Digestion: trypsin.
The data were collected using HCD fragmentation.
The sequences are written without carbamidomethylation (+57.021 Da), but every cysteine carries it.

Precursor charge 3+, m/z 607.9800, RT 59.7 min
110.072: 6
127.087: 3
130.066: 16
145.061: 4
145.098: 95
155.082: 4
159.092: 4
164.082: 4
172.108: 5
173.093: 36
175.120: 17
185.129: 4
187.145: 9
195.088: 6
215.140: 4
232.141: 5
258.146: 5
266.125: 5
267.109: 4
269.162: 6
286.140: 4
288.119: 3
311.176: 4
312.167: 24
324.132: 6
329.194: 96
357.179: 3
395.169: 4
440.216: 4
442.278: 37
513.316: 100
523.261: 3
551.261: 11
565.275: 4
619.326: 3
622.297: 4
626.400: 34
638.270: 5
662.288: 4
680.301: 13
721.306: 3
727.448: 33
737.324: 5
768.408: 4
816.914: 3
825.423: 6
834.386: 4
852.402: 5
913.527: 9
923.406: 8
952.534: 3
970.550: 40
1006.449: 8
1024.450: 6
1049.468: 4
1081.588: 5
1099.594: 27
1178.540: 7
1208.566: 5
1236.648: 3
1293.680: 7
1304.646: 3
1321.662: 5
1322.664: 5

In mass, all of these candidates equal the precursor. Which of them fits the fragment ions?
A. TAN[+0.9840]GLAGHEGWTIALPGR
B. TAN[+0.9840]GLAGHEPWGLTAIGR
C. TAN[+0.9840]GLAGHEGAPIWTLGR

A: TAN[+0.9840]GLAGHEGWTIALPGR. Matched b and y ions by option: 15 for A, 10 for B and 11 for C.

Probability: 0.99
Fragment ions: 175.120 = y1 | 232.141 = y2 | 329.194 = y3 | 442.278 = y4 | 513.316 = y5 | 626.400 = y6 | 727.448 = y7 | 913.527 = y8 | 970.550 = y9 | 1099.594 = y10 | 1236.648 = y11 | 1293.680 = y12 | 825.423 = y16²⁺ | 173.093 = b2 | 288.119 = b3 | 312.167 = y3-NH3 | 952.534 = y9-H2O | 1081.588 = y10-H2O | 816.914 = y16-NH3²⁺ | 155.082 = b2-H2O | 440.216 = b5-H2O | 145.098 = a2 | 185.129 = internal LA | 187.145 = internal TI-CO | 195.088 = internal GH | 215.140 = internal TI | 266.125 = internal AGH | 267.109 = internal HE | 286.140 = internal N[+0.9840]GL | 324.132 = internal GHE | 357.179 = internal AN[+0.9840]GL | 395.169 = internal AGHE | 110.072 = imm. H | 159.092 = imm. W